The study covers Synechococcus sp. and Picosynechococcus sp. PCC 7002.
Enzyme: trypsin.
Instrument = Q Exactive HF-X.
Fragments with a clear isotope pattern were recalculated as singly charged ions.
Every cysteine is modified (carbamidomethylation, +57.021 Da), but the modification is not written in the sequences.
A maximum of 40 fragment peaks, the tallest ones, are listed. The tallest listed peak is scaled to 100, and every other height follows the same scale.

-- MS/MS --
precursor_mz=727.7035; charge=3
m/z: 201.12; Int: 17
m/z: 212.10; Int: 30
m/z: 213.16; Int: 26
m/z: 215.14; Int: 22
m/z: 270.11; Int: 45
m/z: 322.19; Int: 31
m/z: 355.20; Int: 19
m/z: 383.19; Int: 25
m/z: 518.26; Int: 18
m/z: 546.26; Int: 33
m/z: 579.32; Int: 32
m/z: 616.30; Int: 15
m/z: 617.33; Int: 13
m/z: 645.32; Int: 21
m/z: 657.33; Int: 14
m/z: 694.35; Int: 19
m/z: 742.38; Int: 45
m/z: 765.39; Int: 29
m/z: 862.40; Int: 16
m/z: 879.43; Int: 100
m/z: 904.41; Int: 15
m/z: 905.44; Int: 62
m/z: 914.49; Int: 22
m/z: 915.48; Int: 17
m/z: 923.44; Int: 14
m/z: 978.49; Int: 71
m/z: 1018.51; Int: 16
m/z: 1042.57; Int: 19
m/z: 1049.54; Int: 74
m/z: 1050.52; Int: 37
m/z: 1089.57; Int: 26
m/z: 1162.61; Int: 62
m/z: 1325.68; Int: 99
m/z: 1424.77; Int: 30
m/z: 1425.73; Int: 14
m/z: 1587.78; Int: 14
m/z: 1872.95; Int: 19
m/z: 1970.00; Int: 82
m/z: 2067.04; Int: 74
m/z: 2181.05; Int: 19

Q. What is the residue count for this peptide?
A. Number of residues: 20.

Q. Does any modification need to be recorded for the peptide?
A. Modifications to report: none.

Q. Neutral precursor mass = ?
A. It is 2180.089 Da, since (m/z − 1.00728) × 3 gives that value.

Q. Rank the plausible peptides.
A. {"GGPPGDLYVYLAVNADKEFR": "99%"}

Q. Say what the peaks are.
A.
mz,ion
322.19,y2
579.32,y4
694.35,y5
765.39,y6
383.19,y6++
879.43,y7
978.49,y8
1049.54,y9
1162.61,y10
1325.68,y11
1424.77,y12
1872.95,y16
1970.00,y17
2067.04,y18
212.10,b3
862.40,y7-NH3
270.11,int. PGD
546.26,int. PGDLY
645.32,int. PGDLYV

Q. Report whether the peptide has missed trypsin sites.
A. 1 missed, following K17.